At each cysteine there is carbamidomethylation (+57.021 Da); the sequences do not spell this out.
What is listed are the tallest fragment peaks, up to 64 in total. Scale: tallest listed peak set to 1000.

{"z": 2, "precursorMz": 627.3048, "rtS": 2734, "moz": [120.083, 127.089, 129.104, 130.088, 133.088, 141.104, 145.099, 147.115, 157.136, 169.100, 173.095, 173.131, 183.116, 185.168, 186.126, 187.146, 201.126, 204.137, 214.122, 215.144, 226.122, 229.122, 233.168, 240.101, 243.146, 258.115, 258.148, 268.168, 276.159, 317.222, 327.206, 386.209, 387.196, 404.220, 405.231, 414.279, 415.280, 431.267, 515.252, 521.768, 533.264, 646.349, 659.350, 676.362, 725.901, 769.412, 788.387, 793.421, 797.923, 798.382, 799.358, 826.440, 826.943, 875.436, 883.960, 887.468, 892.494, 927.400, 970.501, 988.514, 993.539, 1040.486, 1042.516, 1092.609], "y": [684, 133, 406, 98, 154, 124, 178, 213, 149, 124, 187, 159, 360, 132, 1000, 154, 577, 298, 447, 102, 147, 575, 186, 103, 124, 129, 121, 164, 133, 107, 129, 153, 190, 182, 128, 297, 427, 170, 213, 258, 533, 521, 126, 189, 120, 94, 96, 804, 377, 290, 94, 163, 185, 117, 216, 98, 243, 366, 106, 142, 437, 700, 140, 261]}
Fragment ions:
m/z 405.23: y(3)
m/z 927.40: y(7)
m/z 1040.49: y(8)
m/z 214.12: b(2)
m/z 327.21: b(3)
m/z 186.13: a(2)
Hits:
1. NVLEYDDVMR [good, 90%]
Modified residues: none | Monoisotopic mass: 1252.5758 Da | Mass error: +15.4 ppm | Intensity explained: 17% | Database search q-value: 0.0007 | Observed mass: 1252.595 Da
Another precursor seems to contribute: LDSTENKVTVFIEQEK [z=3] - y(1) 147.12, b(2) 229.12, y(2) 276.16, y(3) 404.22, y(4) 533.26, y(5) 646.35, b(7) 788.39, y(6) 793.42, y(7) 892.49, b(9) 988.51, y(8) 993.54, y(9) 1092.61

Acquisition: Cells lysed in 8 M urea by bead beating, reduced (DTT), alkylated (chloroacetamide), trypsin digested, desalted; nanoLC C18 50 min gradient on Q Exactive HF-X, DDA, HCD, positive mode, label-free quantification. Sample details: material: bacterial cells; medium: meat simulation medium; time: exponential growth phase. Enzyme: trypsin. Instrument and fragmentation method: Q Exactive HF-X, HCD.